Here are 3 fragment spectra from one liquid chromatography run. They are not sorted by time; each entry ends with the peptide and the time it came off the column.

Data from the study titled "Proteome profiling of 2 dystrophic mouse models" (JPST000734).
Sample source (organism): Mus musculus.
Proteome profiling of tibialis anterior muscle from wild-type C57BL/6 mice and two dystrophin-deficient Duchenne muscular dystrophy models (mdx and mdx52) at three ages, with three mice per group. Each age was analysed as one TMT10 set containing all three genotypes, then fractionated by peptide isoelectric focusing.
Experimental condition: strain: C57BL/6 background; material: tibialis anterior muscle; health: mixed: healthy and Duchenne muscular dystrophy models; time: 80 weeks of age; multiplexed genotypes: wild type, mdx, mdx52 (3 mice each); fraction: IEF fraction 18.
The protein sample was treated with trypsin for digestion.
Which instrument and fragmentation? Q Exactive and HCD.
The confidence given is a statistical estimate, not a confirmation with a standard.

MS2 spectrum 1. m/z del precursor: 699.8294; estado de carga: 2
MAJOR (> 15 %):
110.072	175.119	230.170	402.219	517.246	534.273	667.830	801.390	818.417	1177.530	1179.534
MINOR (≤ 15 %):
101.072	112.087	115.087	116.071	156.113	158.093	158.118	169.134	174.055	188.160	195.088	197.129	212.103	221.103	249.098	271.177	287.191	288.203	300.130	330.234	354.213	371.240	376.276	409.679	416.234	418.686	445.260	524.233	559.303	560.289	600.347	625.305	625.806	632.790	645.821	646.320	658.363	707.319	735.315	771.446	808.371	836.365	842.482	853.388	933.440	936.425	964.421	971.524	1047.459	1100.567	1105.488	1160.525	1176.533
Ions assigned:
y_1 +R 175.119
y_2 +L 288.203
b_1 +(+229.16)-G 287.191
b_2 +D 402.219
b_3 +D 517.246
b_4 +W(+31.99) 735.315
b_5 +T 836.365
b_6 +Q 964.421
y_1-17 158.093
y_2-17 271.177
y_3-64 371.240
y_5-64 600.347
y_6-64 818.417
y_7-64 933.440
b_7-64 1047.459
a_4 707.319
a_5 808.371
a_6 936.425
precursor-64^2 667.830
imm(Q) 101.072
imm(R-17) 112.087
whole tag 230.170
Ranking:
1. (+229.16)-GDDW(+31.99)TQM(+15.99)LR (90%)
tR = 32.1 min

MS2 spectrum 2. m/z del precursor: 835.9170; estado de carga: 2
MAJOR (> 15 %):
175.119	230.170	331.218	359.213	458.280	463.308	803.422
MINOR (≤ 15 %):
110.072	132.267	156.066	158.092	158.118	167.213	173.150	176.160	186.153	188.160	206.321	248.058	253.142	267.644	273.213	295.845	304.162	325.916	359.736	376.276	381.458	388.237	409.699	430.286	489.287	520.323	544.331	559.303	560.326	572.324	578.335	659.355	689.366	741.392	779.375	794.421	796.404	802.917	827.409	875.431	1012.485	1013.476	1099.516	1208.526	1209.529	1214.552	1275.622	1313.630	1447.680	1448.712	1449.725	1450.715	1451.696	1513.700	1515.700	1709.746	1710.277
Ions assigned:
y_1 +K(+229.16) 376.276
y_2 +S 463.308
y_3 +D 578.335
y_4 +W(+31.99) 796.404
y_6 +TD 1012.485
y_7 +S 1099.516
b_1 +(+229.16)-E 359.213
b_2 +V 458.280
b_3 +N 572.324
b_4 +S 659.355
b_6 +TD 875.431
b_8 +W(+31.99)D 1208.526
y_3-18 560.326
y_4-17 779.375
a_1 331.218
a_2 430.286
a_3 544.331
precursor-17^2 827.409
whole tag 230.170
b_8+i 1209.529
Ranking:
1. (+229.16)-EVNSTDW(+31.99)DSK(+229.16) (90%)
tR = 32.1 min

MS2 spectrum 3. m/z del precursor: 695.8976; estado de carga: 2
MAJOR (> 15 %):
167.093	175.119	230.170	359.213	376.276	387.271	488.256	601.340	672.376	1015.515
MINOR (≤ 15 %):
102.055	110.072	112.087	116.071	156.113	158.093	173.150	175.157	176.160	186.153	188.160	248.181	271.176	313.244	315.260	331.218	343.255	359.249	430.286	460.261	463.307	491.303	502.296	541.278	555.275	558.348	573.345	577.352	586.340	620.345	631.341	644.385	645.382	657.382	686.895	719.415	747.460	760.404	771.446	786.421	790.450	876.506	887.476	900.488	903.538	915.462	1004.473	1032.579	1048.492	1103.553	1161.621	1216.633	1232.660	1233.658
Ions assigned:
y_1 +K(+229.16) 376.276
y_2 +D 491.303
y_3 +E 620.345
y_4 +V 719.415
y_5 +A 790.450
y_6 +L 903.538
y_7 +E 1032.579
b_1 +(+229.16)-E 359.213
b_2 +E 488.256
b_3 +L 601.340
b_4 +A 672.376
b_5 +V 771.446
b_6 +E 900.488
b_7 +D 1015.515
y_1-17 359.249
a_1 331.218
a_2 460.261
a_3 573.345
a_4 644.385
precursor-18^2 686.895
imm(E) 102.055
whole tag 230.170
Ranking:
1. (+229.16)-EELAVEDK(+229.16) (99%)
tR = 34.5 min